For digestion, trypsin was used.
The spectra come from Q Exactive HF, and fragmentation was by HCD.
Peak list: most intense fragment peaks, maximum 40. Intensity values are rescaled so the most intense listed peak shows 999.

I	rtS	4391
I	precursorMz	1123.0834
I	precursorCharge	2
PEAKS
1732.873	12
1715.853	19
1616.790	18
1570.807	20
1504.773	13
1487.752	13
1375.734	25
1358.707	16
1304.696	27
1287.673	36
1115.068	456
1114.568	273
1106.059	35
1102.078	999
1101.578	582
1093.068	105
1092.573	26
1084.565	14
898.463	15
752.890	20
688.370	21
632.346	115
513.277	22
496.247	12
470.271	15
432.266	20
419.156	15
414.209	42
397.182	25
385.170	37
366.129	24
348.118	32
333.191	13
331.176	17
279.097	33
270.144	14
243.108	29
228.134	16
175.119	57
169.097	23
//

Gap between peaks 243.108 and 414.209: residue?
The peaks are 171.101 apart, matching lysine (K) with carbamylation with residue mass 171.101.

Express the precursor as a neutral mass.
Take the m/z, subtract 1.00728, multiply what remains by 2, and you get 2244.152 Da.

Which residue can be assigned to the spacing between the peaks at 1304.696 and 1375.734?
Delta = 71.038; match: alanine (A) (residue mass 71.037).

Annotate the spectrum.
175.119 = y_1; 243.108 = b_2; 385.170 = internal EAPS; 397.182 = b_3-NH3; 414.209 = b_3; 432.266 = y_3; 496.247 = b_4-NH3; 513.277 = b_4; 632.346 = y_5; 688.370 = y_12(2+); 752.890 = y_13(2+); 1114.568 = precursor-NH3(2+); 1115.068 = precursor-NH3(2+) M+1; 1287.673 = y_11-NH3; 1304.696 = y_11; 1358.707 = y_12-NH3; 1375.734 = y_12; 1487.752 = y_13-NH3; 1504.773 = y_13; 1616.790 = y_14-NH3; 1715.853 = y_15-NH3; 1732.873 = y_15

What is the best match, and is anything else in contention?
NQK[+43.0058]VVEEAPSIFLDAETRR, 85%; or [+43.0058]-NQKVVEEAPSIFLDAETRR, 5%